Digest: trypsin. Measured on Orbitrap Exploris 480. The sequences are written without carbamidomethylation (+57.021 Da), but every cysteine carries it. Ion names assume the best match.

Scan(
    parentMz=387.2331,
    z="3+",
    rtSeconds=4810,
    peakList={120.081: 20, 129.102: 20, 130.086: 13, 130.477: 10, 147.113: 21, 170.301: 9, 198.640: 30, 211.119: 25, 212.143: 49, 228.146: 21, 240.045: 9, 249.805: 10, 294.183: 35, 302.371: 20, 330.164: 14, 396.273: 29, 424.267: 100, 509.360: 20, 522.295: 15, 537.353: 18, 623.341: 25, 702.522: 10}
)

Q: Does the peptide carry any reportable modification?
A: No, none.

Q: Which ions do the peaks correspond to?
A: 147.113 = y1 +K, 294.183 = y2 +F, 522.295 = y4 +DL, 623.341 = y5 +T, 228.146 = b2 +AR, 424.267 = b4 +PV, 537.353 = b5 +I, 129.102 = y1-H2O, 130.086 = y1-NH3, 211.119 = b2-NH3, 396.273 = a4, 509.360 = a5, 120.081 = Imm-F

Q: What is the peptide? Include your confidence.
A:
1. ARPVITDLFK 99%

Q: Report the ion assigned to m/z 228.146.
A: For m/z 228.146, the assignment is b2: the first 2 residues (AR), charge 1+.

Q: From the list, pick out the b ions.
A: b2, b4 and b5.

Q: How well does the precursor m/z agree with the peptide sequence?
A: The computed m/z is 387.2326; the error is therefore +1.2 ppm.